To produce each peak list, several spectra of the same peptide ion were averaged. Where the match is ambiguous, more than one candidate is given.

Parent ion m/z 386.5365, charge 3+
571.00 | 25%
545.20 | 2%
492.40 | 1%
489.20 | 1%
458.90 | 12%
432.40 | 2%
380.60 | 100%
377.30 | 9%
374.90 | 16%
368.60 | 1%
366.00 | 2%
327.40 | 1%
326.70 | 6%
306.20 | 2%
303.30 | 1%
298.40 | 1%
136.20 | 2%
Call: QLYTGYEKR (0.99)
Chemical formula: C52H80N14O16
Theoretical neutral mass: 1156.5877 Da
Backbone bonds with an ion: 2 of 8
Source protein: Citrate synthase (gltA, P0ABH7)
Position in protein: 411-419
Taxon: Escherichia coli
Order not fixed by the main ion series: Q1-L2, Y3-T4, G5-R9
Matched peaks: immonium Y 136.20, y5 2+ 326.70, y6 2+ or a3 377.30, parent-H2O 3+ 380.60, y7 2+ 458.90

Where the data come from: In terms of species, the sample is from Escherichia coli. Tandem mass spectra were obtained by CID. Expect fragment mass errors of up to 0.5 m/z.